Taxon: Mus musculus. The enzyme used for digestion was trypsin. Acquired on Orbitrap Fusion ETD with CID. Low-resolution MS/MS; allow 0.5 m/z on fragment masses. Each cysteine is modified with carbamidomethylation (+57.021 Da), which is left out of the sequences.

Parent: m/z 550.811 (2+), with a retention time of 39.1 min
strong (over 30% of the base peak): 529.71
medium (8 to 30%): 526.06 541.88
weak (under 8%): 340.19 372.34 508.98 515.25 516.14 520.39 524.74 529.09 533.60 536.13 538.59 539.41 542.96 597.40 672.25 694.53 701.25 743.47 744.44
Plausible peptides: unassigned